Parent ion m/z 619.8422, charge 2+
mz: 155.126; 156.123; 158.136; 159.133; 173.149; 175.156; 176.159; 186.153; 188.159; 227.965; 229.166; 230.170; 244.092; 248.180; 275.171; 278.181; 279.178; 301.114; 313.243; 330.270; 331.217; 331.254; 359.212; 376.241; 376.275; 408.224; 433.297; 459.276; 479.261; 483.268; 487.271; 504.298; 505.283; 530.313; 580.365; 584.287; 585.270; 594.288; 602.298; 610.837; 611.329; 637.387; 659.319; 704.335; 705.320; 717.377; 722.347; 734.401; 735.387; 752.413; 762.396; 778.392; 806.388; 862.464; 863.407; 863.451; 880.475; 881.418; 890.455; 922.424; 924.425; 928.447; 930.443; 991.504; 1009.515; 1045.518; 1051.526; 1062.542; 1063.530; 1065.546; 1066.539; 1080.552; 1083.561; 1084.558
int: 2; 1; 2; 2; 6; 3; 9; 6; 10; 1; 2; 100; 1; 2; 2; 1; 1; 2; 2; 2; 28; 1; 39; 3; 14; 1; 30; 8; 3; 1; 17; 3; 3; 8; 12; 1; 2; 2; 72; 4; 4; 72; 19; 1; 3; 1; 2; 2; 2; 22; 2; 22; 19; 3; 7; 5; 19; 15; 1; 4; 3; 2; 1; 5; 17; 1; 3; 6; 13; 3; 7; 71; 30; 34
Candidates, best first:
#1 [+229.1629]-EQDGFGK[+229.1629] (0.99)
PTMs: a TMT 6/10/11-plex tag on the N-terminus and a TMT 6/10/11-plex tag on K7; Molecular formula: C49[13C]8H89N11[15N]2O17; Backbone bonds with an ion: 6 of 6; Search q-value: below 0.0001; Residues the ladder does not order: none
Fragment assignments: cleaved tag 230.17, internal-QD 244.09, internal-QDG 301.11, a1 331.22, b1 359.21, y1 376.28, y2 433.30, a2 459.28, b2 487.27, y3 580.37, b3-H2O 584.29, b3-NH3 585.27, b3 602.30, p-H2O++ 610.84, p-NH3++ 611.33, y4 637.39, b4 659.32, y5-H2O 734.40, y5-NH3 735.39, y5 752.41, a5 778.39, b5 806.39, y6-H2O 862.46, b6 863.41, y6-NH3 863.45, y6 880.48

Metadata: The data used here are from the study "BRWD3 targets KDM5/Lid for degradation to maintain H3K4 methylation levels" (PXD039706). Sample origin: Drosophila melanogaster. Experimental condition: material: embryos; time: 18-24 h after egg laying; extract: anti-HA immunoprecipitation; mixed conditions: BRWD3-HA IP and Oregon-R control IP, 3 replicates each. Digestion was done with trypsin. How were the spectra acquired? On Orbitrap Fusion, using HCD.